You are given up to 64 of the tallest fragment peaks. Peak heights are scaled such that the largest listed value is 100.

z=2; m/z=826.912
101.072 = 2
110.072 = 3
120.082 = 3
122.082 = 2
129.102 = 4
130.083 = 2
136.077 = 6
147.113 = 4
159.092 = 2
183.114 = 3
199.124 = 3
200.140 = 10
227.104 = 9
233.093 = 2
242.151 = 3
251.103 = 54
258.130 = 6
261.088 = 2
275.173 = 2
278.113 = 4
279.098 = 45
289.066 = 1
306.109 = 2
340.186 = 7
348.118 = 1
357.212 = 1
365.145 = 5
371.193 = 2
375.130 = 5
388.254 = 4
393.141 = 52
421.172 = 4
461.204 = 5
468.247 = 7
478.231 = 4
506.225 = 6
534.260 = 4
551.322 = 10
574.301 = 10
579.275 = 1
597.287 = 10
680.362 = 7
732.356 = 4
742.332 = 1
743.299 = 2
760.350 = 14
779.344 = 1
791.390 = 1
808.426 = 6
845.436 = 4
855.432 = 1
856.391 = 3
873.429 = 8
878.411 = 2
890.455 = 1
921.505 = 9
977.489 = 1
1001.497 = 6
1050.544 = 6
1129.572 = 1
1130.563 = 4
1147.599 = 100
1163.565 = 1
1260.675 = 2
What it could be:
  DYNIPELQEYLQK, 50%
  DYNIPEIQEYLQK, 50%
Observed mass: 1651.809 Da
Fragment annotation (first sequence): imm(Q) (101.072), y1-H2O+ (129.102), imm(Y) (136.077), y1+ (147.113), internal PE (227.104), internal LQ (242.151), a2+ (251.103), b2-H2O+ (261.088), y2+ (275.173), internal YN (278.113), b2+ (279.098), internal IPE (340.186), a3+ (365.145), internal ELQ (371.193), b3-H2O+ (375.130), y3+ (388.254), b3+ (393.141), internal QEY (421.172), internal PELQ (468.247), a4+ (478.231), b4+ (506.225), internal LQEY (534.260), y4+ (551.322), y9++ (574.301), internal PELQE (597.287), y5+ (680.362), internal PELQEY (760.350), y6-NH3+ (791.390), y6+ (808.426), y7+ (921.505), y8+ (1050.544), y9-H2O+ (1129.572), y9-NH3+ (1130.563), y9+ (1147.599), y10+ (1260.675)

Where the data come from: Sample: Paramecium tetraurelia. Anti-FLAG M2 agarose immunoprecipitation from whole-cell lysates, glycine or 3xFLAG peptide elution; TCEP reduction, MMTS blocking, trypsin digestion; nanoACQUITY RP-18 nano-LC, 160 min ACN gradient, Q Exactive data-dependent MS/MS. Sample conditions: material: whole-cell extract; time: beginning of sexual cycle (meiosis); medium: WGP medium, then starved; extract: anti-FLAG immunoprecipitate. For digestion, trypsin was used. Instrument for these spectra: Q Exactive.